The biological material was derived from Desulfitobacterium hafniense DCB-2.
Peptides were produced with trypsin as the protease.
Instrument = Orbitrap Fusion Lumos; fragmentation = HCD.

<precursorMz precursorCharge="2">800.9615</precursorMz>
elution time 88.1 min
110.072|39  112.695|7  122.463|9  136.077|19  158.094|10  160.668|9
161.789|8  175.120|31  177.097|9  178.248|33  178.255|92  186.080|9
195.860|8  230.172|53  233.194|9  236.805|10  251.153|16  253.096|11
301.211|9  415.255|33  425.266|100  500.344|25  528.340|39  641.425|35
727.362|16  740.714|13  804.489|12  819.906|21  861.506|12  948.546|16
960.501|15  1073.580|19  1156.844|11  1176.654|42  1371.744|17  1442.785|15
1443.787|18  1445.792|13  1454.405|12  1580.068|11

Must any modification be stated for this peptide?
Yes, report a TMT 6/10/11-plex tag on the N-terminus.

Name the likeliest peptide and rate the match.
- (tmt)-ANILYGSIDHLR - secure

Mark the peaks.
mz,ion
110.072,imm(H)
136.077,imm(Y)
158.094,y1-NH3
175.120,y1
230.172,intact tag
251.153,int. HL
253.096,int. DH
301.211,b1
415.255,b2
425.266,y3
500.344,a3
528.340,b3
641.425,b4
804.489,b5
861.506,b6
948.546,b7
960.501,y8
1073.580,y9
1176.654,b9

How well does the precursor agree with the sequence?
The calculated m/z is 800.9541, so the error is +9.3 ppm.

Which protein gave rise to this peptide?
Methionine import ATP-binding protein MetN (metN, Q24QI5), residues 291 to 302.